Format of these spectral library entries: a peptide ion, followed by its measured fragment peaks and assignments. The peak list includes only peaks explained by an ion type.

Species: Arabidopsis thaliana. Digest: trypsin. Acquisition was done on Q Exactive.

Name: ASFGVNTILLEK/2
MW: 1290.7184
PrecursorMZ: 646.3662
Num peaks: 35
147.112 8 y(1)
159.076 10 b(2)
199.180 2 internal-IL-CO
205.096 11 internal-FG
207.112 16 internal-SF-CO
227.174 3 internal-IL
235.106 9 internal-SF
258.143 8 y(2)-H2O
271.139 2 internal-GVN
276.154 11 y(2)
288.132 18 b(3)-H2O
292.128 6 internal-SFG
304.164 4 internal-FGV
311.168 4 internal-NTI-H2O
315.163 4 internal-VNT
329.180 8 internal-NTI
335.168 4 a(4)
345.152 4 b(4)-H2O
363.163 17 b(4)
372.184 4 internal-GVNT
389.237 18 y(3)
434.240 4 a(5)
442.260 5 internal-NTIL
456.277 4 y(8)-H2O^2
462.232 3 b(5)
485.274 4 y(9)-NH3^2
502.319 28 y(4)
567.331 6 y(10)^2
615.406 10 y(5)
716.455 19 y(6)
812.475 9 y(7)-H2O
830.494 91 y(7)
929.564 29 y(8)
986.583 100 y(9)
1133.655 23 y(10)
Chance of being right: 0.99